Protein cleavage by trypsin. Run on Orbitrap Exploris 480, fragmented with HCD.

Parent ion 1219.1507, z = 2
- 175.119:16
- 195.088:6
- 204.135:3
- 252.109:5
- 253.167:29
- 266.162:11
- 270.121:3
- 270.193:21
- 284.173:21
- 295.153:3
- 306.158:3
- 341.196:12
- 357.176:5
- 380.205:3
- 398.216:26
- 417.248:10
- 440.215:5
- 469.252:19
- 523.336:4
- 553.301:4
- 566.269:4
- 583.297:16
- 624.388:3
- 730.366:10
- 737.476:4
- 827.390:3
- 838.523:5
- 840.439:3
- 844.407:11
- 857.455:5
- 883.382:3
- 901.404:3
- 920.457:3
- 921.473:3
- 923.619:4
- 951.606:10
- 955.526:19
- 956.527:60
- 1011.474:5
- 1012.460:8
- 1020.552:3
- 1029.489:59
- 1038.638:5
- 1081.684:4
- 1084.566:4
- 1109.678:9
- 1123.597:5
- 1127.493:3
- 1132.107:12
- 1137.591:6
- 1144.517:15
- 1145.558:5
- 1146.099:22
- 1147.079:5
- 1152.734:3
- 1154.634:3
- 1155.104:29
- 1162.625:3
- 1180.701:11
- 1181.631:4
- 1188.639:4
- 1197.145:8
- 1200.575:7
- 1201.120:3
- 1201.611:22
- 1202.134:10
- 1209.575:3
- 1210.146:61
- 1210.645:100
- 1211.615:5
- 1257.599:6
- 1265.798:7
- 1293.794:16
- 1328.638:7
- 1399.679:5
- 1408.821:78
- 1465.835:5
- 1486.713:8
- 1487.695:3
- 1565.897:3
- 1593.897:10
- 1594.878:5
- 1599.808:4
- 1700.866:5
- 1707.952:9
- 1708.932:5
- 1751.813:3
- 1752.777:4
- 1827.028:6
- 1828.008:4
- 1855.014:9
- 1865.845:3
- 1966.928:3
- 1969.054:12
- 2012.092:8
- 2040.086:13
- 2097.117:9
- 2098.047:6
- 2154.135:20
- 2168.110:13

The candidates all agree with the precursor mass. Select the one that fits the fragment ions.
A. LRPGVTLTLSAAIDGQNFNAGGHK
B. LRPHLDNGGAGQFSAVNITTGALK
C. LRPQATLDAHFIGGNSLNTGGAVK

Option A, LRPGVTLTLSAAIDGQNFNAGGHK.

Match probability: 99%
Annotation: y2 at 284.17, y3 at 341.20, y4 at 398.22, y5 at 469.25, y6 at 583.30, y7 at 730.37, y8 at 844.41, y10 at 1029.49, y11 at 1144.52, y12 at 1257.60, y13 at 1328.64, y14 at 1399.68, y15 at 1486.71, y16 at 1599.81, y17 at 1700.87, y22 at 2168.11, y22++ at 1084.57, y23++ at 1162.63, b2 at 270.19, b5 at 523.34, b6 at 624.39, b7 at 737.48, b8 at 838.52, b9 at 951.61, b10 at 1038.64, b11 at 1109.68, b12 at 1180.70, b13 at 1293.79, b14 at 1408.82, b15 at 1465.84, b16 at 1593.90, b17 at 1707.95, b18 at 1855.01, b19 at 1969.05, b20 at 2040.09, b20++ at 1020.55, b21 at 2097.12, b22 at 2154.14, b23++ at 1146.10, y2-H2O at 266.16, y4-H2O at 380.21, y6-NH3 at 566.27, y8-NH3 at 827.39, y10-NH3 at 1012.46, y11-NH3 at 1127.49, b2-NH3 at 253.17, b23-NH3++ at 1137.59, a13 at 1265.80, a16 at 1565.90, a18 at 1827.03, a20 at 2012.09, prec-H2O++ at 1210.15, prec-NH3++ at 1210.65, int. GH at 195.09, int. GGH at 252.11, int. AIDG at 357.18